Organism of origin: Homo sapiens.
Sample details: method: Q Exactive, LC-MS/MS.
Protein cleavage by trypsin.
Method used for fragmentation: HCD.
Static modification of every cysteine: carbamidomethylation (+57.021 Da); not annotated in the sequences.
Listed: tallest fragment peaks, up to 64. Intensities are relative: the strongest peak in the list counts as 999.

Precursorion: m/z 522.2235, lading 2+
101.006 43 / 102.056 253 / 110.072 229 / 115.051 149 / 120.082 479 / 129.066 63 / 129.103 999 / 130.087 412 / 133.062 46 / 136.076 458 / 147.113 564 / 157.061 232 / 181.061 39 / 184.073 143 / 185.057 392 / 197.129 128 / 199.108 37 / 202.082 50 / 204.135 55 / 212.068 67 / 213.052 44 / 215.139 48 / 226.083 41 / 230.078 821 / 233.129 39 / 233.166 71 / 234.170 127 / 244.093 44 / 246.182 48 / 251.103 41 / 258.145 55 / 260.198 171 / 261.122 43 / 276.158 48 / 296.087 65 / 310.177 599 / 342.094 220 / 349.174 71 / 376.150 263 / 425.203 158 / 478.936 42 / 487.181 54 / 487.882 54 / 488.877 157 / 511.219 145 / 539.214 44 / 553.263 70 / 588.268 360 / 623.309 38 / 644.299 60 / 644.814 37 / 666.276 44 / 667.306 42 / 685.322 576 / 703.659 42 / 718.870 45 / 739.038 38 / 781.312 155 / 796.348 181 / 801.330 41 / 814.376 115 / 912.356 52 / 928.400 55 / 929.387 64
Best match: NN[Deamidated]EPYDYK [75%] / N[Deamidated]NEPYDYK [20%]
Protein: Kynurenine--oxoglutarate transaminase 3 (KYAT3, Q6YP21)
Residues: 389-396
Organism: Homo sapiens
Fragment ions (first sequence): 102.056 immonium E, 129.103 y1-H2O, 130.087 y1-NH3, 136.076 immonium Y, 147.113 y1, 202.082 a2, 212.068 b2-H2O, 213.052 b2-NH3, 230.078 b2, 233.129 internal PY-CO, 261.122 internal PY, 310.177 y2, 342.094 b3-NH3, 376.150 internal PYD, 425.203 y3, 539.214 internal PYDY, 588.268 y4, 667.306 y5-H2O, 685.322 y5, 796.348 y6-H2O, 929.387 y7